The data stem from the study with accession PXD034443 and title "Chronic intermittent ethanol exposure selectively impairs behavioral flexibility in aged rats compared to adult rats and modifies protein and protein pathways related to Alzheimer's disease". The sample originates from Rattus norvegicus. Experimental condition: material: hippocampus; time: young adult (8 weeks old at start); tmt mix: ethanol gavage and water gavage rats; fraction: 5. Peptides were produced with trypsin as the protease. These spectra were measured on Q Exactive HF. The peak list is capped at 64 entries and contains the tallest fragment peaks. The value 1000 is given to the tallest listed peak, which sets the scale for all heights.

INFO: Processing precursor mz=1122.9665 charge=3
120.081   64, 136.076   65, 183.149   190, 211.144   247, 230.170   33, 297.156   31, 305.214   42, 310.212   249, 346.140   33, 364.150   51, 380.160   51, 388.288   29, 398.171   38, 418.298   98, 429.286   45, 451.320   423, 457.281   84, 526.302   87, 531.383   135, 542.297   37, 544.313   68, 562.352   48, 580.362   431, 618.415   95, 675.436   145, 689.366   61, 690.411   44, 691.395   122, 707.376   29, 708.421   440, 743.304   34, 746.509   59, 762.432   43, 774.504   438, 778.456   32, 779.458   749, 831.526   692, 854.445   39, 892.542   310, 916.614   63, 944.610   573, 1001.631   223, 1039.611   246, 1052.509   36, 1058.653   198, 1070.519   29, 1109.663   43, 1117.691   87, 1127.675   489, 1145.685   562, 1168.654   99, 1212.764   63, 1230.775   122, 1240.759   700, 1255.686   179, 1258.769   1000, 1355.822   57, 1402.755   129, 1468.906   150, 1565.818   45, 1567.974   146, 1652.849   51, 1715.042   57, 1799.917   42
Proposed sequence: [TMTpro]-LLSGVGIGGSIPIVFSYFSEFLAQEK[TMTpro]
Assignment confidence: 99%
Other contenders: nothing close
PTMs: a TMTpro tag on the N-terminus and a TMTpro tag on K26
Calculated monoisotopic mass: 3365.8772 Da
Error: +0.1 ppm
Explained intensity: 95%
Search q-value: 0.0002
Protein match: Synaptic vesicle glycoprotein 2A (Sv2a, Q02563)
Protein positions: 263-288
Residues the ladder does not order: none
Fragment matches:
120.081   64 [imm F], 136.076   65 [imm Y], 183.149   190 [internal IP-CO], 211.144   247 [internal IP], 230.170   33 [?], 297.156   31 [?], 305.214   42 [intact tag], 310.212   249 [internal PIV], 346.140   33 [internal FSE-H2O], 364.150   51 [internal FSE], 380.160   51 [internal FSY-H2O], 388.288   29 [?], 398.171   38 [internal FSY], 418.298   98 [b1+], 429.286   45 [?], 451.320   423 [y1+], 457.281   84 [internal PIVF], 526.302   87 [?], 531.383   135 [b2+], 542.297   37 [?], 544.313   68 [internal PIVFS], 562.352   48 [y2-H2O+], 580.362   431 [y2+], 618.415   95 [b3+], 675.436   145 [b4+], 689.366   61 [?], 690.411   44 [y3-H2O+], 691.395   122 [y3-NH3+], 707.376   29 [internal PIVFSY], 708.421   440 [y3+], 743.304   34 [?], 746.509   59 [a5+], 762.432   43 [y4-NH3+], 774.504   438 [b5+], 778.456   32 [?], 779.458   749 [y4+], 831.526   692 [b6+], 854.445   39 [?], 892.542   310 [y5+], 916.614   63 [a7+], 944.610   573 [b7+], 1001.631   223 [b8+], 1039.611   246 [y6+], 1052.509   36 [?], 1058.653   198 [b9+], 1070.519   29 [?], 1109.663   43 [?], 1117.691   87 [a10+], 1127.675   489 [b10-H2O+], 1145.685   562 [b10+], 1168.654   99 [y7+], 1212.764   63 [?], 1230.775   122 [a11+], 1240.759   700 [b11-H2O+], 1255.686   179 [y8+], 1258.769   1000 [b11+], 1355.822   57 [b12+], 1402.755   129 [y9+], 1468.906   150 [b13+], 1565.818   45 [y10+], 1567.974   146 [b14+], 1652.849   51 [y11+], 1715.042   57 [b15+], 1799.917   42 [y12+]